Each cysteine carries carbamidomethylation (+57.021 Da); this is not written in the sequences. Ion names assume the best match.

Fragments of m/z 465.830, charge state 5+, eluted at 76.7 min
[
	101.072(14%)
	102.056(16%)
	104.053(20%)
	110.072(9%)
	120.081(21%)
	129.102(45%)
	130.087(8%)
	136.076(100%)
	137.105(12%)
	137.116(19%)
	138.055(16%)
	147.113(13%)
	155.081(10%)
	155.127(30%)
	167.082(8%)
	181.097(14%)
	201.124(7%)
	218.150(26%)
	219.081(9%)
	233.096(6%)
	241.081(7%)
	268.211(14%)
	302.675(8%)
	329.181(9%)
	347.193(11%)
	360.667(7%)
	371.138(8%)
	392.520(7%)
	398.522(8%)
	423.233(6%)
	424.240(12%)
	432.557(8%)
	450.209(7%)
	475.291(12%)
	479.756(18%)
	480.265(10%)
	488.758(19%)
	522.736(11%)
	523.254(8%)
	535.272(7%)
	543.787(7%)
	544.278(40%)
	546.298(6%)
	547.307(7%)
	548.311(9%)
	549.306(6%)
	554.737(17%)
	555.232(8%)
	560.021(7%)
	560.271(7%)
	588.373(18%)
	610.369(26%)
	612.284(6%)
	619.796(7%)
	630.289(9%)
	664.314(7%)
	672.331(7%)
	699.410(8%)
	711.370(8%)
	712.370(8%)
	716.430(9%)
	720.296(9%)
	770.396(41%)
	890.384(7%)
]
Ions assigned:
129.10,y1-H2O
544.28,y9-NH3 2+
218.15,y2
104.05,imm(M)
488.76,y8 2+
479.76,y8-H2O 2+
588.37,y5
554.74,b9 2+
102.06,imm(E)
101.07,imm(Q)
147.11,y1
475.29,y4
424.24,y7 2+
347.19,y3
155.08,b2-CH4SO
219.08,b2
329.18,y3-H2O
716.43,y6
720.30,b6
699.41,y6-NH3
130.09,y1-NH3
201.12,y2-NH3
543.79,y9-H2O 2+
Sequences that fit:
- AM(ox)KDEEKMELQEMQLKEAK (tentative)
- AM(ox)KDEEKMEIQEMQLKEAK (tentative)
Mass alone cannot separate the I and L versions.
Measured neutral mass: 2324.114 Da

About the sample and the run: Material from Homo sapiens was analysed. Recorded for this sample: material: prostate tissue, FFPE radical prostatectomy; extract: whole cell protein extract, FASP digest; method: super-SILAC spike-in, SAX fractionation, Q Exactive. Digestion protease: trypsin. Fragmentation method: HCD.